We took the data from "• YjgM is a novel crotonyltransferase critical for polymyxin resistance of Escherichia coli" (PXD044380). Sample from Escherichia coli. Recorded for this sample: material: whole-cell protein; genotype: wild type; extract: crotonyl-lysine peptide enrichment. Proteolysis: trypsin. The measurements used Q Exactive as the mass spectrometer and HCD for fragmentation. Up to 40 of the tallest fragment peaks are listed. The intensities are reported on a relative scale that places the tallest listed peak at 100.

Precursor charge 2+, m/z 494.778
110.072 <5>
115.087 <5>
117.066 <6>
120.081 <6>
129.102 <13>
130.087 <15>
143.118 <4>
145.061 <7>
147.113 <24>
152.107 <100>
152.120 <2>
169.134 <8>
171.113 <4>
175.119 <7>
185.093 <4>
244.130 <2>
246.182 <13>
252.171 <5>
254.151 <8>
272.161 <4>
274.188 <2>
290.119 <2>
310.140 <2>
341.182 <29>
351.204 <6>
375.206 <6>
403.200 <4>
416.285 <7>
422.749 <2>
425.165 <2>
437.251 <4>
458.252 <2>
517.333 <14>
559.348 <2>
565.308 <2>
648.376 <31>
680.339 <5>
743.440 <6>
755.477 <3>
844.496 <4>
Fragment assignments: 147.113 (y1 +K), 246.182 (y2 +V), 416.285 (y4 +GI), 517.333 (y5 +T), 648.376 (y6 +M), 844.496 (y7 +K(cr)), 422.749 (y7^2), 145.061 (b2 +SG), 341.182 (b3 +K(cr)), 129.102 (y1-18), 130.087 (y1-17), 117.066 (a2), 143.118 (GI-28 internal), 171.113 (GI internal), 254.151 (GK(cr) internal), 272.161 (TGI internal), 290.119 (MTG internal), 403.200 (MTGI internal)
Proposed peptide: SGK(cr)MTGIVK, near certain
Chemical formula: C43H77N11O13S; Monoisotopic mass: 987.5423 Da; Explained intensity: 50%; Bonds covered: 6 of 8; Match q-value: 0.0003; From protein: Cold shock protein CspA (cspA, P0A9Y1); Location: 2-10; Order not shown by the fragments: S1-G2, G6-I7